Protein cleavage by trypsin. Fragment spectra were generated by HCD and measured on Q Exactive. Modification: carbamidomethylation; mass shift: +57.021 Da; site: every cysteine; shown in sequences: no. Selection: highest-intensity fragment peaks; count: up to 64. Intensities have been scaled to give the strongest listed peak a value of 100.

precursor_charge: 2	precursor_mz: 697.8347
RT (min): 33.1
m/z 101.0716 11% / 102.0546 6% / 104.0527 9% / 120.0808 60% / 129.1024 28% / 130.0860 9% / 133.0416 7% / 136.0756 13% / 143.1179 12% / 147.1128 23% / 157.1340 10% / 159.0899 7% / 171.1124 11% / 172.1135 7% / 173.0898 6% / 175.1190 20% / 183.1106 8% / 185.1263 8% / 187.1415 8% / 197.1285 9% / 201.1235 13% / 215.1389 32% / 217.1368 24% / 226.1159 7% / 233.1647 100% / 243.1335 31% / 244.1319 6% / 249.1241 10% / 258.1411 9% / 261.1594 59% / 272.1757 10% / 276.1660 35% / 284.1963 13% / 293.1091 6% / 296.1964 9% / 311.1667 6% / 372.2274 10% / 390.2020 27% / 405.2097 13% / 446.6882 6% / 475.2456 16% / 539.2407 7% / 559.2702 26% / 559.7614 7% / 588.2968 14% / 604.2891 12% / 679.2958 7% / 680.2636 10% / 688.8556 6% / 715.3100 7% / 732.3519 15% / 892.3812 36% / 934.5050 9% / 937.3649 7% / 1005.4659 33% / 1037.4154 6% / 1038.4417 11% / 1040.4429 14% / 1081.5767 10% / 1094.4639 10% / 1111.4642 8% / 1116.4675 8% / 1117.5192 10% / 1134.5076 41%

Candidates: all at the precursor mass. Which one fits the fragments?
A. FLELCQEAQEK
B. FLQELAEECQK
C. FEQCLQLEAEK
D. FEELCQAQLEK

(A)
Matched b and y fragment ions: 9 for A, 3 for B, 1 for C and 1 for D.

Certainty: high, 99%
Peak assignments: 233.1647 (a2), 120.0808 (imm. F), 261.1594 (b2), 1134.5076 (y9), 892.3812 (y7), 1005.4659 (y8), 215.1389 (int. LE-CO), 243.1335 (int. LE), 129.1024 (y1-H2O), 390.2020 (b3), 147.1128 (y1), 475.2456 (y4), 732.3519 (y6), 604.2891 (y5), 101.0716 (imm. Q), 130.0860 (y1-NH3), 258.1411 (y2-H2O), 133.0416 (imm. C(cam)), 102.0546 (imm. E)